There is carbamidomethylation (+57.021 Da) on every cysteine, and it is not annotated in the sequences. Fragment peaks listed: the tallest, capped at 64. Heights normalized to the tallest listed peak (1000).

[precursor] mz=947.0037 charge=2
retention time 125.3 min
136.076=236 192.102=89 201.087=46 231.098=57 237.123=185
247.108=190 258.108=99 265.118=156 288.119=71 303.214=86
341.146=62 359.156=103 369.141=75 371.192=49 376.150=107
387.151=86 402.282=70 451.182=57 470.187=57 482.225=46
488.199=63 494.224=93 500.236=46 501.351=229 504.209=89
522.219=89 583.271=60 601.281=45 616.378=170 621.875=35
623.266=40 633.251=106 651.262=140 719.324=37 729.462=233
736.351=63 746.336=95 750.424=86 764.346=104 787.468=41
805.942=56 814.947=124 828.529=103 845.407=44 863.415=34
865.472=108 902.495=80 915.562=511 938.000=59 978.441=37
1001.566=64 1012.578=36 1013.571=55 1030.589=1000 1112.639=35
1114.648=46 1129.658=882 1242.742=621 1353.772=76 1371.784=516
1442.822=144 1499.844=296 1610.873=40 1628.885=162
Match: YTEGAELVDSVLDVVRK
P(correct): 99%
Runners-up: n/a
Modified residues: none | Chemical formula: C83H137N21O29 | Intensity explained: 91% | Bond coverage: 15 of 16 | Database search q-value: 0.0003 | Observed mass: 1891.993 Da | Termini: one end was not made by the enzyme | Residues whose order the peaks leave open: R16-K17
Peak assignments: immonium Y (136.076); internal AE (201.087); internal TE (231.098); a2 (237.123); b2-18 (247.108); internal EGA (258.108); b2 (265.118); internal TEG (288.119); y2 (303.214); internal TEGA (359.156); internal GAEL (371.192); b3-18 (376.150); internal EGAE (387.151); y3 (402.282); b4 (451.182); a5 (494.224); y4 (501.351); b5-18 (504.209); b5 (522.219); y5 (616.378); y11^2+ (621.875); a6 (623.266); b6-18 (633.251); b6 (651.262); y6 (729.462); a7 (736.351); b7-18 (746.336); y14^2+ (750.424); b7 (764.346); y15-18^2+ (805.942); y15^2+ (814.947); y7 (828.529); b8-18 (845.407); b8 (863.415); y16^2+ (865.472); y8 (915.562); precursor-18^2+ (938.000); b9 (978.441); y9-18 (1012.578); y9-17 (1013.571); y9 (1030.589); y10-17 (1112.639); y10 (1129.658); y11 (1242.742); y12-18 (1353.772); y12 (1371.784); y13 (1442.822); y14 (1499.844); y15-18 (1610.873); y15 (1628.885)

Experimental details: Origin (species): Bos taurus. The sample: material: rod outer segment membranes. The proteins had been digested by trypsin. Tandem mass spectra were obtained on Orbitrap Exploris 480 by means of HCD fragmentation.